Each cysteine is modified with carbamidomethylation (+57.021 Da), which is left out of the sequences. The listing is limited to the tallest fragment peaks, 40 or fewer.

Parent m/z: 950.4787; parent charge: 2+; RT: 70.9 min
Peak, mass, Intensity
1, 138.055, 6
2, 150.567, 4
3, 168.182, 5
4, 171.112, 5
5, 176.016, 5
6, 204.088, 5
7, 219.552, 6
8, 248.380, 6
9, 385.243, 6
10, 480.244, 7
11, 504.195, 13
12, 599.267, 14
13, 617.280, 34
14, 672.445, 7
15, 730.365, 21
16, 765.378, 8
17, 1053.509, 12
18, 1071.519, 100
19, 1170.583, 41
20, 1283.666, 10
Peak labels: y10 1071.519; y11 +V 1170.583; y12 +I 1283.666; b5 504.195; b6 +L 617.280; b7 +I 730.365; y10-H2O 1053.509; b6-H2O 599.267; internal AV 171.112; internal PPDAV 480.244
Matches:
  SSEEALIVPPDAVAVDCK | 0.60
Neutral mass: 1898.943 Da

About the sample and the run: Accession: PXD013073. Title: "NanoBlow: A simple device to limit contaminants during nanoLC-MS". Origin (species): Mus musculus. The sample: material: brain tryptic digest; dose: 100 ng peptide injected. The protein sample was treated with trypsin for digestion. Spectra from Q Exactive, fragmentation method HCD.